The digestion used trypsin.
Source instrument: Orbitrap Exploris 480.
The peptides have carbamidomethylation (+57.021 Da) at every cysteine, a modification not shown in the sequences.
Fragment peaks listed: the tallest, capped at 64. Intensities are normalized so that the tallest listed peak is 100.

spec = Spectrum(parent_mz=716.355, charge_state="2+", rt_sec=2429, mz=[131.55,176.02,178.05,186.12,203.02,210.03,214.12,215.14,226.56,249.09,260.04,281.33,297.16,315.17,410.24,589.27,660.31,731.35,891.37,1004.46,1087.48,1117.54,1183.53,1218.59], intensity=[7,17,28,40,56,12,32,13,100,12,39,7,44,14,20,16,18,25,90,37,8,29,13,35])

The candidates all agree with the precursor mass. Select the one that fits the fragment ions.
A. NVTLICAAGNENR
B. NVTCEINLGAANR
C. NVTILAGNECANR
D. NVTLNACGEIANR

A, which is NVTLICAAGNENR. Matched b and y fragment ions: 9 for A, 4 for B, 6 for C and 5 for D.

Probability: 99%
Ion assignments: 186.12 -> a2, 214.12 -> b2, 215.14 -> internal-TL, 297.16 -> b3-18, 315.17 -> b3, 410.24 -> b4-18, 589.27 -> y5, 660.31 -> y6, 731.35 -> y7, 891.37 -> y8, 1004.46 -> y9, 1117.54 -> y10, 1218.59 -> y11